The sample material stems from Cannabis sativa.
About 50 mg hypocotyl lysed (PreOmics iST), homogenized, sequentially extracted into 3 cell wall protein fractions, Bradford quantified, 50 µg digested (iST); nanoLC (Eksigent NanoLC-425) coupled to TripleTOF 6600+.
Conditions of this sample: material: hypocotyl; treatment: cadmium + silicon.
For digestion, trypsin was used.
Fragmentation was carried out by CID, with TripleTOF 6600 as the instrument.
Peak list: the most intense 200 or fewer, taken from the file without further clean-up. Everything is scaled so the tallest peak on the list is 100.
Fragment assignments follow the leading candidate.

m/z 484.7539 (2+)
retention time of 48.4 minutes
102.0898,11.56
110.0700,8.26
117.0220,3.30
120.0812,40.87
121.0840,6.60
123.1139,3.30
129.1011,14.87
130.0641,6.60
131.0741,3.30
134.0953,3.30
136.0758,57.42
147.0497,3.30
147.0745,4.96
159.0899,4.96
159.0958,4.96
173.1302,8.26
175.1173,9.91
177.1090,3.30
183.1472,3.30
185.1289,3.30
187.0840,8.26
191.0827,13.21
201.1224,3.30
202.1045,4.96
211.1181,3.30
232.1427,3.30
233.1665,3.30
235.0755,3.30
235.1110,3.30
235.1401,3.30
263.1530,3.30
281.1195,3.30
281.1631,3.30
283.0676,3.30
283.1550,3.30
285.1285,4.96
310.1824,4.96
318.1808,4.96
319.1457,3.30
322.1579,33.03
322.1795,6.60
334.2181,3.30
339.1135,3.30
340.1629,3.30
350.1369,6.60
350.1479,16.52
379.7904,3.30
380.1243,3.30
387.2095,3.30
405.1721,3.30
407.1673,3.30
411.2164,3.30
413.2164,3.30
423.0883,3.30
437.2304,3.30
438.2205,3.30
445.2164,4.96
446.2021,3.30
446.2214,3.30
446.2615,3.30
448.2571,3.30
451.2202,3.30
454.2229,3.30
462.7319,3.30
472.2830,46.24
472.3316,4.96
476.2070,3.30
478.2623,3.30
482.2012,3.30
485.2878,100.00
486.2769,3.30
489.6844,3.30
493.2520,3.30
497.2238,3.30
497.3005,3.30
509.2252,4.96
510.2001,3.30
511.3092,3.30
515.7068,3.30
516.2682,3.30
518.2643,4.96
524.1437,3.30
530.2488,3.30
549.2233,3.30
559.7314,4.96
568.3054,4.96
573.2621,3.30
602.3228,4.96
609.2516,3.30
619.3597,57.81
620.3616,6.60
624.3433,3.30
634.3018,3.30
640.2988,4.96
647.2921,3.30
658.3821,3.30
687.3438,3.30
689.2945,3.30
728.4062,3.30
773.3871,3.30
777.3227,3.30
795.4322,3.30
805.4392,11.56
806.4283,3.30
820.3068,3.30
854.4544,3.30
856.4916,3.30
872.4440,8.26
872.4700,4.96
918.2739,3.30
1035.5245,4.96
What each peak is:
y5 619.3597
imm Y 136.0758
y4 472.2830
imm F 120.0812
a2 322.1579
b2 350.1479
y6 805.4392
y1 175.1173
int(LS-28) 173.1302
imm F+i 121.0840
y5+i 620.3616
imm W 159.0899
y5^2 310.1824
y5-17 602.3228
int(LS) 201.1224
b3 497.2238
Peptide call: YWFPLSR (confidence 0.70)
Observed mass: 967.493 Da